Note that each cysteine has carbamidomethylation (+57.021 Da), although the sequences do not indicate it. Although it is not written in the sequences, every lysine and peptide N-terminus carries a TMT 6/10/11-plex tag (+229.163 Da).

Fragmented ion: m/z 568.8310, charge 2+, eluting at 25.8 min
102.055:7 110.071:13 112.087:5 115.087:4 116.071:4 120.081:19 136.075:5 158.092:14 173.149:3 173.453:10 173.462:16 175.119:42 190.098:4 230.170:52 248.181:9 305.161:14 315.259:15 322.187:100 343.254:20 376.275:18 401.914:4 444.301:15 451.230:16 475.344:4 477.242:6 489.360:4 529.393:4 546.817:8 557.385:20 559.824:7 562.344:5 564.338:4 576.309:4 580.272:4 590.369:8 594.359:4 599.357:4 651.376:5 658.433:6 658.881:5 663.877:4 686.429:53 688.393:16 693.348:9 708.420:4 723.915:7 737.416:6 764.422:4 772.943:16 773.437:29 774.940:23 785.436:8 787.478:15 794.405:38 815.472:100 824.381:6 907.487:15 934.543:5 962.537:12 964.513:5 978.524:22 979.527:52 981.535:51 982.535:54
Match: ITIEEFR 0.95
Mods: only the fixed ones
Chemical formula: C49[13C]4H86N11[15N]O15
Theoretical neutral mass: 1135.6440 Da
Error: +3.0 ppm
Matched intensity: 55%
Backbone bonds with an ion: 6 of 6
Neutral mass: 1135.647 Da
Identified fragments:
175.119  y1
322.187  y2
451.230  y3
580.272  y4
794.405  y6
343.254  b1
444.301  b2
557.385  b3
686.429  b4
815.472  b5
962.537  b6
158.092  y1-NH3
305.161  y2-NH3
315.259  a1
529.393  a3
658.433  a4
787.478  a5
934.543  a6
559.824  precursor-H2O++
102.055  E immonium
112.087  R-NH3 immonium
120.081  F immonium
230.170  whole tag

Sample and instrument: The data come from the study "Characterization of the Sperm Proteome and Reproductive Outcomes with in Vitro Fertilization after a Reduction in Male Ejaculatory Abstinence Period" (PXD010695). The sample derives from Homo sapiens. Digest: trypsin. Spectra from Orbitrap Fusion, fragmentation method HCD.